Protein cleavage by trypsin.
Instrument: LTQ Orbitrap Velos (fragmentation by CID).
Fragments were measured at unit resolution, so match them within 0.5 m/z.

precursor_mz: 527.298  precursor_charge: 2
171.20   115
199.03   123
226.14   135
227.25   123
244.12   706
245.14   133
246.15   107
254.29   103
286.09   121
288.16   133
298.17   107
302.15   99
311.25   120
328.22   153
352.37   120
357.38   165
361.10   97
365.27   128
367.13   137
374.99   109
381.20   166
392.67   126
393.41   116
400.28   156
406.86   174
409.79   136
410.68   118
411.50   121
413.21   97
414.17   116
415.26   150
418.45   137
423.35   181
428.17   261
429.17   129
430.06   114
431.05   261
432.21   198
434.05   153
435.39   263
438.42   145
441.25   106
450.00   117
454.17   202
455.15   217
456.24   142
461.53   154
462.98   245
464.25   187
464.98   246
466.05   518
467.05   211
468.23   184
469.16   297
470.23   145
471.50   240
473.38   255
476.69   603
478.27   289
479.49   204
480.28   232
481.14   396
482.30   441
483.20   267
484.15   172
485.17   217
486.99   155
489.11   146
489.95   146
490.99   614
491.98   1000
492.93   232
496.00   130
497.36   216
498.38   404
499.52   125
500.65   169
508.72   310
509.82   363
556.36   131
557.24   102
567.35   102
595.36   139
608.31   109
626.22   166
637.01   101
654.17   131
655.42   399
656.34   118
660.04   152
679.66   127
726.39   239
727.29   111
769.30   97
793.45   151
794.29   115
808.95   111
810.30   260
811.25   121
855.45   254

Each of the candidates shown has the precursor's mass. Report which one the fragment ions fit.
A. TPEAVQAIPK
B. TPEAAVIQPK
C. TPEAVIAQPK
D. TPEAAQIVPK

The answer is A. Tally of matched b and y ions: 13 for A, 11 for B, 11 for C and 11 for D.

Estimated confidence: confident, 99%
Annotation:
y2	244.12
y5	556.36
y6	655.42
y7	726.39
y8	855.45
y9^2+	476.69
b2	199.03
b6	626.22
b8	810.30
y2-H2O	226.14
b4-H2O	381.20
b6-H2O	608.31
b3 or y6^2+	328.22
y4 or y8^2+	428.17
y6 M+1	656.34
y7 M+1	727.29
b8 M+1	811.25